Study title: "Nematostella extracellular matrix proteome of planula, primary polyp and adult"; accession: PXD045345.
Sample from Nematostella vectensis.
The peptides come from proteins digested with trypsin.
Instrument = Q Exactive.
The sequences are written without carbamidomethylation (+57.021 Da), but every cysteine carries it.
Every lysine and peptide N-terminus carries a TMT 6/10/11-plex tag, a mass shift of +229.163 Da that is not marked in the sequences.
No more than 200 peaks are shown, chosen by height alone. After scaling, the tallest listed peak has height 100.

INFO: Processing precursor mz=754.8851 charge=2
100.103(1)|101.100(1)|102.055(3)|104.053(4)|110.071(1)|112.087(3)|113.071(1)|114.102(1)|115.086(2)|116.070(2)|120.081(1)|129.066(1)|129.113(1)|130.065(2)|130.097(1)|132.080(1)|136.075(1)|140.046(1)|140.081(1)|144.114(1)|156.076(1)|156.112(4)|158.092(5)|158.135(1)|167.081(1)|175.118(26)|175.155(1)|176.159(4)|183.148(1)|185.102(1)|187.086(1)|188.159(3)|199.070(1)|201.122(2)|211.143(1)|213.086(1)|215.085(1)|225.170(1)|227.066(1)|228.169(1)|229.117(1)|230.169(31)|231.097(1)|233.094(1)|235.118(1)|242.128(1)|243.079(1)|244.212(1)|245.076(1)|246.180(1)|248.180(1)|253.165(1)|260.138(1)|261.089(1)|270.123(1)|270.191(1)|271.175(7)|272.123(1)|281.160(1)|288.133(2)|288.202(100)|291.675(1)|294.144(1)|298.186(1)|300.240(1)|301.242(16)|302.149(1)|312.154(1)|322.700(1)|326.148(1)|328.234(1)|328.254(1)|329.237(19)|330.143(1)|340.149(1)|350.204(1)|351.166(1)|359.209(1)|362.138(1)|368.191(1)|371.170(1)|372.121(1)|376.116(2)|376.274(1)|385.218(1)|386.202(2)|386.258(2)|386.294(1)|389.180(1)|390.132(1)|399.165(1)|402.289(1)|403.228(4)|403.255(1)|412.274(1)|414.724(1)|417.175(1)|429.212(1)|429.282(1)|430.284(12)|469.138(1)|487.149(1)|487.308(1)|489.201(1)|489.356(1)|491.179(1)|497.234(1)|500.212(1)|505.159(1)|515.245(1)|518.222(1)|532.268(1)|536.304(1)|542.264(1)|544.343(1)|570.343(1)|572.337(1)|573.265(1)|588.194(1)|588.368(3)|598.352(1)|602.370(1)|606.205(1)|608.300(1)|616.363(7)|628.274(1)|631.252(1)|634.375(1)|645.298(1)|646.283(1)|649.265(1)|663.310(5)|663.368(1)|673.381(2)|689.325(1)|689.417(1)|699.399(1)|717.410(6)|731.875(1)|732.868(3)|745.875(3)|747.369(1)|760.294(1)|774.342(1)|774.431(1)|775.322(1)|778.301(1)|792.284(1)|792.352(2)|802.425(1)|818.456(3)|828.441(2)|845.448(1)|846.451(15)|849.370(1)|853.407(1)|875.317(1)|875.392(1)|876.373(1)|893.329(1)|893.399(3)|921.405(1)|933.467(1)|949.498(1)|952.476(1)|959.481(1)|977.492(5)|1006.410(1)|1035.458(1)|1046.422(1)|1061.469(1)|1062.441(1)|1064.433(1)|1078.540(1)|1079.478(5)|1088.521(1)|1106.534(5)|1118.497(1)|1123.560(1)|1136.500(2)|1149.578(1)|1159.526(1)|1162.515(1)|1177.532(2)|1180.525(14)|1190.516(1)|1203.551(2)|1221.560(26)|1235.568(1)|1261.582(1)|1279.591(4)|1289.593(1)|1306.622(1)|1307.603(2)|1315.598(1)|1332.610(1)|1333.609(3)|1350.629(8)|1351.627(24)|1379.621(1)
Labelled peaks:
175.12  y1
288.20  y2
403.23  y3
532.27  y4
663.31  y5
792.35  y6
893.40  y7
1079.48  y8
1180.53  y9
329.24  b1
430.28  b2
616.36  b3
717.41  b4
846.45  b5
977.49  b6
1106.53  b7
1221.56  b8
158.09  y1-NH3
270.19  y2-H2O
271.18  y2-NH3
385.22  y3-H2O
386.20  y3-NH3
515.25  y4-NH3
645.30  y5-H2O
646.28  y5-NH3
774.34  y6-H2O
775.32  y6-NH3
875.39  y7-H2O
876.37  y7-NH3
1061.47  y8-H2O
1162.52  y9-H2O
412.27  b2-H2O
598.35  b3-H2O
699.40  b4-H2O
828.44  b5-H2O
959.48  b6-H2O
1088.52  b7-H2O
1203.55  b8-H2O
301.24  a1
402.29  a2
588.37  a3
689.42  a4
818.46  a5
949.50  a6
1078.54  a7
745.88  precursor-H2O²⁺
201.12  internal DL-CO
213.09  internal TE-H2O
227.07  internal ED-H2O
229.12  internal DL
231.10  internal TE
233.09  internal EM-CO
243.08  internal EM-H2O
245.08  internal ED
260.14  internal TW-CO
261.09  internal EM
270.12  internal TW-H2O
288.13  internal TW
362.14  internal TEM
371.17  internal TWT-H2O
372.12  internal EME-H2O
376.12  internal MED
389.18  internal TWT
390.13  internal EME
399.17  internal WTE-H2O
417.18  internal WTE
489.20  internal MEDL
491.18  internal TEME
505.16  internal EMED
518.22  internal TWTE
102.06  imm(E)
104.05  imm(M)
112.09  imm(R-NH3)
129.11  imm(R)
230.17  whole tag
Top candidate: VTWTEMEDLR
Certainty: very strong
Alternatives: none
Modifications: only the fixed ones | Calculated mass: 1507.7544 Da | Precursor error: +0.8 ppm | Explained intensity: 78% | Backbone bonds with an ion: 9 of 9 | Measured neutral mass: 1507.756 Da